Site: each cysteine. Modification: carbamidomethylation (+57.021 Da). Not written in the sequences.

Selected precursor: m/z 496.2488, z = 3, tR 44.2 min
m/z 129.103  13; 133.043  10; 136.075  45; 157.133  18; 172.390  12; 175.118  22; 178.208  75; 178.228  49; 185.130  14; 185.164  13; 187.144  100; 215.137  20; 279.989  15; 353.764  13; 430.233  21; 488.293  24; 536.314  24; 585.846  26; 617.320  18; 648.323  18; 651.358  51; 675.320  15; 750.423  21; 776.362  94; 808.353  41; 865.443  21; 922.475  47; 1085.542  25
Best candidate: VGSGTYGDVYK[GG]AR
Chance of being right: 0.99
Chemical formula: C64H99N19O22; Calculated mass: 1485.7212 Da; Backbone bonds with an ion: 7 of 12; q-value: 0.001; From protein: Mitogen-activated protein kinase kinase kinase kinase 5 (MAP4K5, Q9Y4K4); Protein positions: 26-38; Measured neutral mass: 1485.725 Da; Order taken from the database: V1-T5, K11-A12
What each peak is:
- a2, 129.10
- immonium Y, 136.08
- y1, 175.12
- y3, 488.29
- y4, 651.36
- y5, 750.42
- y6, 865.44
- y7, 922.48
- y8, 1085.54

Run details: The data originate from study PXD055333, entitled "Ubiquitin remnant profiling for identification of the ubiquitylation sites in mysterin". Sample source (organism): Homo sapiens. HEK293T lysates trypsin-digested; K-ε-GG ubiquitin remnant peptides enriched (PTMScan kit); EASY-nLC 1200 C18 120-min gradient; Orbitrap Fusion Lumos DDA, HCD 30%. Experimental condition: strain: HEK293T; material: cells; genotype: mysterin RING finger and ATPase mutant (H4014N/K2426A/K2775A) overexpression; extract: K-ε-GG ubiquitin remnant peptide enrichment. Enzyme used for proteolysis: trypsin. Spectra were recorded on Orbitrap Fusion Lumos using HCD fragmentation.